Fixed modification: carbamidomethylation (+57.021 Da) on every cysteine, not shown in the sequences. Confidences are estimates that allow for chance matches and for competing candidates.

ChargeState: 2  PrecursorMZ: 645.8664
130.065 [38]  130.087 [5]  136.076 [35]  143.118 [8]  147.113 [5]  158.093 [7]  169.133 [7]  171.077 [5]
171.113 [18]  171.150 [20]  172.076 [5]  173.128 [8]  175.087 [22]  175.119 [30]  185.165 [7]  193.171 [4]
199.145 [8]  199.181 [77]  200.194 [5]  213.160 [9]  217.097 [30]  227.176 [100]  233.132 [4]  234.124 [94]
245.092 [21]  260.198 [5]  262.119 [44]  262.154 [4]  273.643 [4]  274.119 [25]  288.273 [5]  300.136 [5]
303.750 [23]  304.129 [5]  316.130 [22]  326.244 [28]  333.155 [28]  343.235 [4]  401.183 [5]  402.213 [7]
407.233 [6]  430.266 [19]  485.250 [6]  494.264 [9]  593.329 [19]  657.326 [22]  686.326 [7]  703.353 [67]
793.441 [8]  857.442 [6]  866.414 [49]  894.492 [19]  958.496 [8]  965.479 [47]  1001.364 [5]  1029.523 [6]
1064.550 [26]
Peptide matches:
1. LIVHQRMHTR [0.85]
2. something else [0.15]
Elemental formula: C55H95N21O13S; Calculated monoisotopic mass: 1289.7139 Da; Share of listed intensity explained: 28%; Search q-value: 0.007; Precursor neutral mass: 1289.718 Da
Ions assigned:
y1-NH3	158.093
y1	175.119
a2	199.181
b2	227.176
b3	326.244
y7	965.479
y8	1064.550
Likely interfering peptide: NFATSLYSM[Oxidation]IK/2 at m/z 645.82, with y1 147.113, y2 260.198, b2 262.119, b3 333.155, y3 407.233, y4 494.264, y5 657.326, y7 857.442, y8 958.496, y9 1029.523

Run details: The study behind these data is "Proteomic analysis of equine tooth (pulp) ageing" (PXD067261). The specimen is from Equus caballus. Conditions of this sample: material: dental pulp of cheek tooth; extract: guanidine hydrochloride extract. Proteins were digested with trypsin. Spectrometer: Q Exactive HF.